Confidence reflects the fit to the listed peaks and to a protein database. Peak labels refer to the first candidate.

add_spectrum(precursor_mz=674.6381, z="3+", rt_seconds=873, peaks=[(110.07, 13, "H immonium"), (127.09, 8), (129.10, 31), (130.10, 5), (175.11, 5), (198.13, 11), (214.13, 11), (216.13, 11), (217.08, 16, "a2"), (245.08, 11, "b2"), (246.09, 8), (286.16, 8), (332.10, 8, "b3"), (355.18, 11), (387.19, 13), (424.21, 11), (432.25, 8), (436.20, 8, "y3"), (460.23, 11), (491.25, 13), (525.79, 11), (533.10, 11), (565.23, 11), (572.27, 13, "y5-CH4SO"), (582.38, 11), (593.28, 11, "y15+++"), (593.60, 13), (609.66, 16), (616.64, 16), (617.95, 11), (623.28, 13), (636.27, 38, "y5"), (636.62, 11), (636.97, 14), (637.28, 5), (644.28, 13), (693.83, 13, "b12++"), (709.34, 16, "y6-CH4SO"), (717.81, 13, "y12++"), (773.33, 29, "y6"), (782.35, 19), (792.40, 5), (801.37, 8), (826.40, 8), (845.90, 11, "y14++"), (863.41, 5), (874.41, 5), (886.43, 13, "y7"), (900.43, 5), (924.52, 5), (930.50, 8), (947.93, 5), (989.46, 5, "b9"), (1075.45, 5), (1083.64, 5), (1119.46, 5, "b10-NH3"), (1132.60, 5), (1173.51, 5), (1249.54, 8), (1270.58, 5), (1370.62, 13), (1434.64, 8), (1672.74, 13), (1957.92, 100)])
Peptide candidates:
1) DESKKTANDM[Oxidation]IHAENM[Oxidation]R [very high, 99%]
Modifications: oxidation on M10 and oxidation on M16
Molecular formula: C79H132N26O32S2
Precursor mass error: -0.9 ppm
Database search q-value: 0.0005
From protein: Moesin (MSN, P26038)
Protein positions: 534-550
Organism: Homo sapiens
Order not shown by the fragments: D1-E2, T6-D9, A13-E14, N15-R17

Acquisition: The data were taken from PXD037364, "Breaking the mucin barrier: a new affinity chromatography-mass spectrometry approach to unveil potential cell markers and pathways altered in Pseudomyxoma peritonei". The study's record names Homo sapiens and Trypanosoma cruzi cruzi. Digestion was done with trypsin. MS/MS acquired on TripleTOF 6600.